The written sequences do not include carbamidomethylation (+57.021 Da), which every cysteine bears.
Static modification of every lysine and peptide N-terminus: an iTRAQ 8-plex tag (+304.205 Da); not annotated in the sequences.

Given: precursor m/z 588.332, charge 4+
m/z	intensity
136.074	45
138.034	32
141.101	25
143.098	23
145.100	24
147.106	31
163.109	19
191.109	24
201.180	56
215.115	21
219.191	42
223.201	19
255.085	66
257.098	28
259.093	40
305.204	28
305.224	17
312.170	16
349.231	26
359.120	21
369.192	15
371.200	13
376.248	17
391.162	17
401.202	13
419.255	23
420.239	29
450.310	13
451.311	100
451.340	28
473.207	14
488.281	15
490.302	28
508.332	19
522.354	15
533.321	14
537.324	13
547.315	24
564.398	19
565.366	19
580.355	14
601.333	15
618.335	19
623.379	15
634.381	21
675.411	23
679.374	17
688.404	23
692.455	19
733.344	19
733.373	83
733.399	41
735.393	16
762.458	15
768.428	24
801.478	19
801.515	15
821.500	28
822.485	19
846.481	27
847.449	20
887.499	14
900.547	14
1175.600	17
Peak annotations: 451.311 (y1 +K), 564.398 (y2 +I), 692.455 (y3 +Q), 821.500 (y4 +E), 419.255 (b1 +N), 490.302 (b2 +A), 547.315 (b3 +G), 733.373 (b5 +AD), 601.333 (b4-17), 359.120 (int GGED)
Assignment: NAGADLVGGEDLIEQIK, probability 99%
Formula: C88[13C]14H172N26[15N]2O34 | Backbone bonds with an ion: 8 of 16 | Organism: Arachis hypogaea | Observed mass: 2349.299 Da | Residues whose order the peaks leave open: A4-D5, L6-I13

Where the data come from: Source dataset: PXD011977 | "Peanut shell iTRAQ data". Material from Arachis hypogaea was analysed. The sample: run type: fraction series; material: shell; extract: high-pH reversed-phase peptide fraction; itraq channels: mixed treatment conditions. The protease here was trypsin. The measurements were made on TripleTOF 5600.